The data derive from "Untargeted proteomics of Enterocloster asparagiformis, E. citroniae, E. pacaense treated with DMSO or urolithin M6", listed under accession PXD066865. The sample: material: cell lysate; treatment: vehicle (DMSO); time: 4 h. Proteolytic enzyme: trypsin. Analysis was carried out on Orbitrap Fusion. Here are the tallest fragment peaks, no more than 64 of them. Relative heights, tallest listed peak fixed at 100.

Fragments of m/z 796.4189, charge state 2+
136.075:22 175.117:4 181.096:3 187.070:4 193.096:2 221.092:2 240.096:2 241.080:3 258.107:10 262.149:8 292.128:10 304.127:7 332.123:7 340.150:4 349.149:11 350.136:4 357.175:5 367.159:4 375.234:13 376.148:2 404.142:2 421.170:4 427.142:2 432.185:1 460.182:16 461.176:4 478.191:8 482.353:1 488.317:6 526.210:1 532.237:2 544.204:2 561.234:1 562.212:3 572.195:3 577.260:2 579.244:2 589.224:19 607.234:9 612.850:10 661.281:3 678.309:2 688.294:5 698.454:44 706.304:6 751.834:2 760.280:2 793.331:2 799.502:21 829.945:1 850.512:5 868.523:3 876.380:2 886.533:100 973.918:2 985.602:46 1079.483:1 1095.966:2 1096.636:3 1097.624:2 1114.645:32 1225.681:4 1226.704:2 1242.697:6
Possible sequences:
1. EGYQEVSTPIILSR (prob. 99%)
Mass error: -1.3 ppm; Explained intensity: 87%; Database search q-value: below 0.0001; Neutral mass: 1590.823 Da
Matched peaks: [(136.075, "Imm-Y"), (175.117, "y1"), (187.070, "b2"), (193.096, "internal-GY-CO"), (221.092, "internal-GY"), (240.096, "internal-QE-H2O"), (258.107, "internal-QE"), (262.149, "y2"), (292.128, "internal-YQ"), (332.123, "b3-H2O"), (349.149, "internal-GYQ"), (350.136, "b3"), (357.175, "internal-QEV"), (375.234, "y3"), (421.170, "internal-YQE"), (460.182, "b4-H2O"), (478.191, "b4"), (488.317, "y4"), (579.244, "a5"), (589.224, "b5-H2O"), (607.234, "b5"), (612.850, "y11-H2O++"), (678.309, "a6"), (688.294, "b6-H2O"), (698.454, "y6"), (706.304, "b6"), (793.331, "b7"), (799.502, "y7"), (868.523, "y8-H2O"), (876.380, "b8-H2O"), (886.533, "y8"), (985.602, "y9"), (1096.636, "y10-H2O"), (1097.624, "y10-NH3"), (1114.645, "y10"), (1225.681, "y11-NH3"), (1242.697, "y11")]